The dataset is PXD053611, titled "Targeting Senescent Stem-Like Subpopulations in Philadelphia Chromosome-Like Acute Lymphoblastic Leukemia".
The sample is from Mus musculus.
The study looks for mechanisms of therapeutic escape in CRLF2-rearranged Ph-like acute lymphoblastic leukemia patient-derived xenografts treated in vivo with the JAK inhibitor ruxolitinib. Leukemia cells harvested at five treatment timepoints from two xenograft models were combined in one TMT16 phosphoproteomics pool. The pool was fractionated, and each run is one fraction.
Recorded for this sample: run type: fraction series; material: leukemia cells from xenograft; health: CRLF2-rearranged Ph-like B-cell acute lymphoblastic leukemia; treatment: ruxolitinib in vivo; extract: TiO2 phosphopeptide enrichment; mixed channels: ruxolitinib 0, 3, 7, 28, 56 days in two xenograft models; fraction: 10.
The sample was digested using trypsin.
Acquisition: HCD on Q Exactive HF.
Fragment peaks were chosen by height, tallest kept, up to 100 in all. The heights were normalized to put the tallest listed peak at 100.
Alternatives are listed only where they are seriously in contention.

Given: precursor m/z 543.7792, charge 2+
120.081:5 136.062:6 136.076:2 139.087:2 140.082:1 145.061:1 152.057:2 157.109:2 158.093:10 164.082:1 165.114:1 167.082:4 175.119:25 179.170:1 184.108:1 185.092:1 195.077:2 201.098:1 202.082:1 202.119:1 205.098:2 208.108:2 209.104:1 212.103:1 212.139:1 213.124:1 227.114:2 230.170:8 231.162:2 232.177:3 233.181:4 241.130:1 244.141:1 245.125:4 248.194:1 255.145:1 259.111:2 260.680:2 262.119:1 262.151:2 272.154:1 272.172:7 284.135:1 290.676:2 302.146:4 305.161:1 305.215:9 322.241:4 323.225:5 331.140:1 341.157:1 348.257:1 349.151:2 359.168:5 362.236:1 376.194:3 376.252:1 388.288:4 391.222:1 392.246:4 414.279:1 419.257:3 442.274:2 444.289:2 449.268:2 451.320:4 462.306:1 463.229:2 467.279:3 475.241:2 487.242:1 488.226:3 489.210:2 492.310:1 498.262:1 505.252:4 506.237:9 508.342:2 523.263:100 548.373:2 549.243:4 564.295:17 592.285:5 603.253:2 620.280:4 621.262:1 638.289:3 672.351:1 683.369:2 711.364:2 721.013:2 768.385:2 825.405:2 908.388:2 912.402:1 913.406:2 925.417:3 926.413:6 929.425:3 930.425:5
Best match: (+304.21)-SGN(+0.98)FGGSR [0.99]
Formula: C39[13C]7H72N12[15N]2O16
Precursor error: +1.1 ppm
Cleavages seen: 7 of 7
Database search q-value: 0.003
Neutral mass: 1085.544 Da
Residues whose order the peaks leave open: none
Identified fragments: 175.119 [y1]; 262.151 [y2]; 376.194 [y4]; 523.263 [y5]; 638.289 [y6]; 392.246 [b1]; 449.268 [b2]; 564.295 [b3]; 711.364 [b4]; 768.385 [b5]; 825.405 [b6]; 157.109 [y1-H2O]; 158.093 [y1-NH3]; 244.141 [y2-H2O]; 245.125 [y2-NH3]; 302.146 [y3-NH3]; 359.168 [y4-NH3]; 505.252 [y5-H2O]; 506.237 [y5-NH3]; 620.280 [y6-H2O]; 621.262 [y6-NH3]; 683.369 [a4]; 145.061 [int GS]; 202.082 [int GGS]; 205.098 [int FG]; 262.119 [int FGG]; 349.151 [int FGGS]; 120.081 [imm. F]; 305.215 [intact tag]